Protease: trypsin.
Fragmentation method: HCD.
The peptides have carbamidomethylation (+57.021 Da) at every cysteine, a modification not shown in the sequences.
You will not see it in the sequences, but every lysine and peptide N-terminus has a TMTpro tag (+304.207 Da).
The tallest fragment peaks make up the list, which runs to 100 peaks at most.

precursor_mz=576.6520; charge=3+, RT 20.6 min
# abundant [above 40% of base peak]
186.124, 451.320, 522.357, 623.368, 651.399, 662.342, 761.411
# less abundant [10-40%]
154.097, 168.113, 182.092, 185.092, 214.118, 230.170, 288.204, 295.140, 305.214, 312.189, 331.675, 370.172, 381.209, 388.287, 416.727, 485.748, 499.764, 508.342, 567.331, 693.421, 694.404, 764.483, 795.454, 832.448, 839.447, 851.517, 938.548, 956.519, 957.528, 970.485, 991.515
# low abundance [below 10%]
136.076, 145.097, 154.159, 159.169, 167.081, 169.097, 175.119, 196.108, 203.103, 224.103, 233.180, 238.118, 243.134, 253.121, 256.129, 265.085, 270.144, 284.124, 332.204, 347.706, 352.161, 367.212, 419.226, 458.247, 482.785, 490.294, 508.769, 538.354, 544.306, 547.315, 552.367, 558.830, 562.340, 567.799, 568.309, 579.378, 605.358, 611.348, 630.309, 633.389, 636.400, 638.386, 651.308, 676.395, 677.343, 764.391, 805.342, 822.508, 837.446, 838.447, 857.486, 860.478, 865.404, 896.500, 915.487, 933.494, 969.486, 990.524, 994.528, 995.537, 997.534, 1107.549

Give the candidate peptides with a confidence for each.
GQGDVATTAN[Deamidated]GK
Reliability: confident

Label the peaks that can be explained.
tag ion	305.21
y3++	312.19
y4++	347.71
y1	451.32
b2	490.29
y2	508.34
b3	547.32
y3-H2O	605.36
y3	623.37
b4	662.34
y4-H2O	676.40
y4	694.40
b5	761.41
y5	795.45
b6	832.45
y6	896.50
b7-H2O	915.49
b7	933.49